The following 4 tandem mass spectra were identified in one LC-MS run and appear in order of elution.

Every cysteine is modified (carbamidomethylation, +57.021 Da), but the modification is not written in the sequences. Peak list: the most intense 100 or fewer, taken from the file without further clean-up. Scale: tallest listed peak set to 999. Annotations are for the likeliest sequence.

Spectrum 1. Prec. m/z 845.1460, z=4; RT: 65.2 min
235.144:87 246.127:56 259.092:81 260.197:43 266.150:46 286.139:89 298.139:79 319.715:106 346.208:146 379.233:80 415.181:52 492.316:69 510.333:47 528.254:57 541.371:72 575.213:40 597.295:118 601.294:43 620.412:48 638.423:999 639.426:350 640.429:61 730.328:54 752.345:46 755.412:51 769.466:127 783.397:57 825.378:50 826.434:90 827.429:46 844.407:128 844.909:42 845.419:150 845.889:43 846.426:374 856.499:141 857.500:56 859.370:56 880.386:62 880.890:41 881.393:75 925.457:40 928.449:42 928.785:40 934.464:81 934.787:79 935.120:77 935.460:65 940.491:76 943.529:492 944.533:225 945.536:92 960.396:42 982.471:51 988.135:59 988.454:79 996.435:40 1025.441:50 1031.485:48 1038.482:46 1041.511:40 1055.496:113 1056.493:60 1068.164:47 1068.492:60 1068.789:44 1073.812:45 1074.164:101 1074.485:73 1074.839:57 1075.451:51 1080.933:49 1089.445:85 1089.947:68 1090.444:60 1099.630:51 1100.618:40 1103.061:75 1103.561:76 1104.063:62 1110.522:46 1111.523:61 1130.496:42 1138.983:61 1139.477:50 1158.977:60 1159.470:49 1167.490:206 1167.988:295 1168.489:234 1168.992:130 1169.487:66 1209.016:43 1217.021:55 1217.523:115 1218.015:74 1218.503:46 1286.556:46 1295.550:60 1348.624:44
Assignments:
y6	638.423
y9	943.529
y6 13C	639.426
b21(2+) 13C	1167.988
b21(2+) 13C2	1168.489
y9 13C	944.533
b21(2+)	1167.490
y8	856.499
b21(2+) 13C3	1168.992
y7	769.466
b22(2+) 13C	1217.523
y6(2+)	319.715
y9 13C2	945.536
b3	286.139
y26(3+)	934.464
internal EE	259.092
internal PPAL	379.233
y21(2+) 13C	1103.561
y21(2+)	1103.061
b22(2+) 13C2	1218.015
y5	541.371
internal PPALL	492.316
y21(2+) 13C2	1104.063
b20(2+)	1138.983
y6 13C2	640.429
b24-17(2+)	1295.550
b21-17(2+)	1158.977
y8 13C	857.500
b22(2+)	1217.021
b4	415.181
y11	1099.630
b20(2+) 13C	1139.477
b21-17(2+) 13C	1159.470
internal PPA	266.150
y29(3+)	1073.812
y2	260.197
b5	575.213
Putative peptide: GVEECPTCHTPVGCIHAENQGVSSMPPALLK at M+2
Probability: 90%
Matched intensity: 54%
Protein match: Ankyrin repeat protein 3 (GL50803_0012139, A8B9H1)
Residues: 184-214
Taxon: Giardia intestinalis
Stretches of unproven order: G1-V2, P6-T10, P11-Q20, P27-L29, L30-K31

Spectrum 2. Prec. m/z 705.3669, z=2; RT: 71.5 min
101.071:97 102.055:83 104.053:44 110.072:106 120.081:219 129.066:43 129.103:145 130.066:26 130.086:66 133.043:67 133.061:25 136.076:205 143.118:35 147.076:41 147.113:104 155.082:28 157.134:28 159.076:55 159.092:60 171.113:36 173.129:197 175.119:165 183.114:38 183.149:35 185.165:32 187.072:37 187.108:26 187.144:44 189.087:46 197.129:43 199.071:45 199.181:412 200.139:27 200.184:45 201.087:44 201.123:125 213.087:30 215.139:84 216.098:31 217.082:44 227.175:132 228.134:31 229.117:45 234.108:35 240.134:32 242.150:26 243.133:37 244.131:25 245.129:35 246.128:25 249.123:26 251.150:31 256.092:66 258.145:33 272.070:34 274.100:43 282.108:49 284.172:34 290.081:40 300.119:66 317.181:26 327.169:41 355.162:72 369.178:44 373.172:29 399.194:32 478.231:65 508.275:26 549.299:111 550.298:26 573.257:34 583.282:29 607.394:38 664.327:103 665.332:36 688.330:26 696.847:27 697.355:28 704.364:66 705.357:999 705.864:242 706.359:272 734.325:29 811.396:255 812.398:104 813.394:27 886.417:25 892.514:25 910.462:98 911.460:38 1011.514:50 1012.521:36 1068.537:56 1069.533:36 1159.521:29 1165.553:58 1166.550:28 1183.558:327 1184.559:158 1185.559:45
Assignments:
a2	199.181
y11	1183.558
y7	811.396
imm F	120.081
y1	175.119
y11 13C	1184.559
b2	227.175
y5	549.299
y7 13C	812.398
y6	664.327
y8	910.462
y11-18	1165.553
y10	1068.537
y9	1011.514
a2 13C	200.184
y11 13C2	1185.559
y8 13C	911.460
y10 13C	1069.533
y9 13C	1012.521
y6 13C	665.332
internal GTV	258.145
internal GTV-18	240.134
internal N[+0.9840]GTV	373.172
y11-18(2+)	583.282
p-17(2+) 13C	697.355
y11-18 13C	1166.550
p-17(2+)	696.847
y7 13C2	813.394
y5 13C	550.298
Putative peptide: LLN[+0.9840]GTVFDSSVTR
Probability: 99%
Matched intensity: 36%
Protein match: peptidylprolyl isomerase (GL50803_003643, A8BAF3)
Residues: 78-90
Taxon: Giardia intestinalis
Stretches of unproven order: S9-T12

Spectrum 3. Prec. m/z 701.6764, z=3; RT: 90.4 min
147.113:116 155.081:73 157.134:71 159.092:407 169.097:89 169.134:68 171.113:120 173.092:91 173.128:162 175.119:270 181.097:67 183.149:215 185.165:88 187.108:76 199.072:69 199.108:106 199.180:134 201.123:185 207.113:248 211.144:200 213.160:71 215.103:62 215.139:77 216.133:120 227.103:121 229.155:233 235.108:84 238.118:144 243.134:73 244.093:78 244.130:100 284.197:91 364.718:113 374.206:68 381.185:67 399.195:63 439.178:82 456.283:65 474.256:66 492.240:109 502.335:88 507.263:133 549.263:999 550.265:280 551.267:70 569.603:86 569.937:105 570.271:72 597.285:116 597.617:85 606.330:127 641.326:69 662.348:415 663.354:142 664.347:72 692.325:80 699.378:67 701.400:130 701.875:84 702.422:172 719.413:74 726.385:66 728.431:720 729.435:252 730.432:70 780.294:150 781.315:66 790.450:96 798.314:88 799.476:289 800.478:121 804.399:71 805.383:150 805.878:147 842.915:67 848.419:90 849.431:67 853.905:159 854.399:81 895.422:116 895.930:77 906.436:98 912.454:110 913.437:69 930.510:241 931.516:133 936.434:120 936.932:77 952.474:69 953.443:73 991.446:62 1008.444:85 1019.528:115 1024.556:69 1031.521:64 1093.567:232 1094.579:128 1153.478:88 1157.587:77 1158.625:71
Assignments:
y6	728.431
y7	799.476
y1	175.119
y6 13C	729.435
y8	930.510
y9	1093.567
b8-18	780.294
y8 13C	931.516
y9 13C	1094.579
y7 13C	800.478
y6(2+)	364.718
y4	502.335
b8	798.314
b10	1008.444
y6 13C2	730.432
internal PLY	374.206
Putative peptide: CGSTYAGTPLYMAPETLIR at M+2
Probability: 90%
Matched intensity: 23%
Protein match: non-specific serine/threonine protein kinase (GL50803_00101534, A8B8Y7)
Residues: 187-205
Taxon: Giardia intestinalis
Stretches of unproven order: C1-T8, P9-L10, P14-E15, T16-I18

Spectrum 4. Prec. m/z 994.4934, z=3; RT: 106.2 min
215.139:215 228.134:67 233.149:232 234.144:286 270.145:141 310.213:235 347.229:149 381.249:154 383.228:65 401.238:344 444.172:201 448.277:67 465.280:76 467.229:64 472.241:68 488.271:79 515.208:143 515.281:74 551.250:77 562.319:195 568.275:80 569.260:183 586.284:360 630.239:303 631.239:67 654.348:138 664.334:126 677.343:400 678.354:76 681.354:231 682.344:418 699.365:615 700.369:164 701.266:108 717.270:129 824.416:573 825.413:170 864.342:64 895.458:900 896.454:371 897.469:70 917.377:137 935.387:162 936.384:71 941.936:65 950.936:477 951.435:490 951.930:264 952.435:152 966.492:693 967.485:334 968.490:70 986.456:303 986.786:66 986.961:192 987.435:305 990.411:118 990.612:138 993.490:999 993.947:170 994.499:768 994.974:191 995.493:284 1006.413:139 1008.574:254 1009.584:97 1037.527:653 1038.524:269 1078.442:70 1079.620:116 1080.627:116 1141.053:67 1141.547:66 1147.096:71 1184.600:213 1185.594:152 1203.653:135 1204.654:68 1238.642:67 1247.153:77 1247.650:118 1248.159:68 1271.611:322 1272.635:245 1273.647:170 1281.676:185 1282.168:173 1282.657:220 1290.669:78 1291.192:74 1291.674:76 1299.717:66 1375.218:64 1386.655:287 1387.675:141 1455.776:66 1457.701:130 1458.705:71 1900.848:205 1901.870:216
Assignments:
y8	895.458
y9	966.492
y10	1037.527
b6	699.365
y7	824.416
y19(2+) 13C	951.435
y19(2+)	950.936
b6-17	682.344
y6	677.343
y8 13C	896.454
b5	586.284
y12	1271.611
y20(2+)	986.456
y13	1386.655
y2	234.144
y10 13C	1038.524
y19(2+) 13C2	951.930
b9	1008.574
internal IPV	310.213
b6-18	681.354
b2	215.139
y11	1184.600
y19	1900.848
internal PSSGD	444.172
y5	562.319
y20(2+) 13C	986.961
b5-17	569.260
y7 13C	825.413
b6 13C	700.369
internal PVIA	381.249
y11 13C	1185.594
y19(2+) 13C3	952.435
y3	347.229
internal PSSGDA	515.208
y14	1457.701
b10	1079.620
b10 13C	1080.627
b9 13C	1009.584
b5-18	568.275
y14 13C	1458.705
b4	472.241
y4	448.277
y23(2+)	1141.053
internal NI	228.134
y23(2+) 13C	1141.547
y19-18(2+)	941.936
Putative peptide: LTEQNIPVIAPSSGDADSFAAAFDNTLSK at M+2
Probability: 99%
Matched intensity: 58%
Protein match: Ankyrin repeat protein 1 (GL50803_0016532, A0A644FAC6)
Residues: 496-524
Taxon: Giardia intestinalis
Stretches of unproven order: L1-T2, E3-Q4, P7-I9, P11-D15, S28-K29

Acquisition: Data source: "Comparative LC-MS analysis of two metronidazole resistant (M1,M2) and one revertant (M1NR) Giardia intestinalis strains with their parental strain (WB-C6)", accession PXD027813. The biological source of the sample is Giardia lamblia ATCC 50803. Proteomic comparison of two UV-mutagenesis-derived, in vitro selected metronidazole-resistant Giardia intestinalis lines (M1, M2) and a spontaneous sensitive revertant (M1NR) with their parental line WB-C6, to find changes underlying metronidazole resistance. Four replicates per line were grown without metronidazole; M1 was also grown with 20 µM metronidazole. Recorded for this sample: material: trophozoite cells; medium: TYI-S-33; strain: WB-C6; genotype: parental, metronidazole sensitive. Protease: trypsin. The spectra come from Q Exactive Plus, and fragmentation was by HCD.